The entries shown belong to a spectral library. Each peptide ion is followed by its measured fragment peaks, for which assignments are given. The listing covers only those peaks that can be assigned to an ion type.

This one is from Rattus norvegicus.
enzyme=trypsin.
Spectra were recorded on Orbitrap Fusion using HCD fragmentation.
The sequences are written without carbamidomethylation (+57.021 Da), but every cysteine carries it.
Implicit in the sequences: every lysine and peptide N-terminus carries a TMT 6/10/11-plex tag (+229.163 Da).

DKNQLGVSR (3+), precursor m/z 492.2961
peak(158.092, 16) y1-NH3
peak(175.119, 50) y1
peak(230.170, 100) tag ion
peak(245.125, 18) y2-NH3
peak(262.151, 7) y2
peak(345.198, 24) b1
peak(351.732, 7) b2++
peak(408.753, 27) b3++
peak(418.241, 26) y4
peak(472.782, 67) b4++
peak(529.325, 26) b5++
peak(531.325, 16) y5
peak(557.335, 8) y8-NH3++
peak(557.836, 78) b6++
peak(565.846, 31) y8++
peak(607.371, 11) b7++
peak(642.356, 7) y6-NH3
peak(659.379, 86) y6
peak(773.426, 7) y7
Assignment confidence: confident

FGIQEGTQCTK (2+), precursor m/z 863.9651
peak(120.081, 2) imm F
peak(230.170, 100) tag ion
peak(258.109, 3) internal QE
peak(349.244, 15) a1
peak(376.277, 16) y1
peak(377.239, 20) b1
peak(406.266, 4) a2
peak(434.260, 47) b2
peak(477.324, 10) y2
peak(519.350, 19) a3
peak(547.345, 17) b3
peak(637.355, 10) y3
peak(647.407, 4) a4
peak(675.403, 14) b4
peak(765.413, 4) y4
peak(776.451, 4) a5
peak(804.447, 8) b5
peak(855.450, 5) parent-NH3++
peak(861.464, 5) b6
peak(905.468, 3) y6-H2O
peak(923.481, 5) y6
peak(934.520, 5) a7
peak(962.516, 5) b7
peak(1052.521, 4) y7
Assignment confidence: confident

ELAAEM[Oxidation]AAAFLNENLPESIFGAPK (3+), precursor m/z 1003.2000
peak(120.081, 33) imm F
peak(230.171, 63) tag ion
peak(296.125, 15) internal PES-H2O
peak(314.136, 15) internal PES
peak(348.123, 7) internal AEM[Oxidation]
peak(357.178, 7) internal LNE
peak(359.214, 9) b1
peak(376.277, 53) y1
peak(472.299, 12) b2
peak(473.330, 100) y2
peak(543.336, 29) b3
peak(544.368, 9) y3
peak(586.379, 9) a4
peak(601.389, 23) y4
peak(614.374, 32) b4
peak(743.416, 39) b5
peak(748.458, 21) y5
peak(826.453, 12) b6-CH4SO
peak(890.452, 13) b6
peak(897.491, 9) b7-CH4SO
peak(961.489, 13) b7
peak(968.528, 17) b8-CH4SO
peak(1032.526, 15) b8
peak(1039.564, 12) b9-CH4SO
peak(1103.564, 17) b9
peak(1174.671, 11) y9
peak(1250.634, 6) b10
Assignment confidence: confident